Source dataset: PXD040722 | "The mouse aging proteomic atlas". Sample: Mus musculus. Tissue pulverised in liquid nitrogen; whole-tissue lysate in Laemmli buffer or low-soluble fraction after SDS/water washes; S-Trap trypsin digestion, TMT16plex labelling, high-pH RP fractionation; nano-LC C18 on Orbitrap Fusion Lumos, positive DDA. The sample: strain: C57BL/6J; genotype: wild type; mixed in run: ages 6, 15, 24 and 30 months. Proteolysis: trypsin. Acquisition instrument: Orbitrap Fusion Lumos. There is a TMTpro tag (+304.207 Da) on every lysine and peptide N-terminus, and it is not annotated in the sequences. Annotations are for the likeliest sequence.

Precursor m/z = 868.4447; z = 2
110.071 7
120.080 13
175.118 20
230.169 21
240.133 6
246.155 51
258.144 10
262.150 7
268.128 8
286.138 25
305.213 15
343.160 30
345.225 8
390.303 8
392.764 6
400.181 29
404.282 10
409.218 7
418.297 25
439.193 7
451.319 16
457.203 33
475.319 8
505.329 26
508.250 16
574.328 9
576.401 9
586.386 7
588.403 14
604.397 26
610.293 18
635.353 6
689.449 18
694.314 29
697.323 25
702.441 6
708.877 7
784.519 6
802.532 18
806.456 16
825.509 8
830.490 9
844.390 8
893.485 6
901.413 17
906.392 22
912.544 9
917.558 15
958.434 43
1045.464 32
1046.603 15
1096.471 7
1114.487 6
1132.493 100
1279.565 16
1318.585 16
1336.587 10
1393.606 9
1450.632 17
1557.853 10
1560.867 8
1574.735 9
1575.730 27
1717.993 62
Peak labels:
175.118: y1
246.155: y2
508.250: y4
694.314: y6
906.392: y8
1132.493: y10
1318.585: y12
418.297: b1
505.329: b2
604.397: b3
830.490: b5
586.386: b3-H2O
390.303: a1
576.401: a3
120.080: imm. F
305.213: cleaved tag
Matches:
  LSVPEPDADFDAR (confident, 99%)
Calculated mass: 1734.8749 Da
Bonds covered: 8 of 12
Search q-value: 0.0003
Organism: Mus musculus
Neutral mass: 1734.875 Da